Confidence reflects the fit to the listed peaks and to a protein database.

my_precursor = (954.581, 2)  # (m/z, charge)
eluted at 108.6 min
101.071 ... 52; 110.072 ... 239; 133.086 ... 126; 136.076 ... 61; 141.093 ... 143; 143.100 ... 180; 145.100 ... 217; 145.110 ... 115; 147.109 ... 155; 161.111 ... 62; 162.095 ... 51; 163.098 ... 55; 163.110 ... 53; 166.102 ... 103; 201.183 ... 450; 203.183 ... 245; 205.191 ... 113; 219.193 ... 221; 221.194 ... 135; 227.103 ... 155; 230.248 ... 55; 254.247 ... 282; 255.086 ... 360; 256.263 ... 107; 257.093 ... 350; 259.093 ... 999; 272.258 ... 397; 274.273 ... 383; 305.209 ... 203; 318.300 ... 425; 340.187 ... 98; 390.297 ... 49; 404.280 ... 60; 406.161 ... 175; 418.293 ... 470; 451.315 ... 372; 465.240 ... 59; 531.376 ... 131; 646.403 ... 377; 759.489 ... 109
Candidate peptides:
#1 [iTRAQ8plex]-LLDLLEGLTGQK[iTRAQ8plex]: 90%
Mods: an iTRAQ 8-plex tag on the N-terminus and an iTRAQ 8-plex tag on K12
Intensity explained: 21%
Bond coverage: 5 of 11
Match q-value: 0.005
Ions assigned:
b1 418.293
b3 646.403
y1 451.315
cleaved tag 305.209
b2 531.376
b4 759.489
Imm-Q 101.071
a1 390.297

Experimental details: organism=Homo sapiens. Recorded for this sample: material: uterosacral ligament connective tissue. The protease used was trypsin. Data acquired on Q Exactive.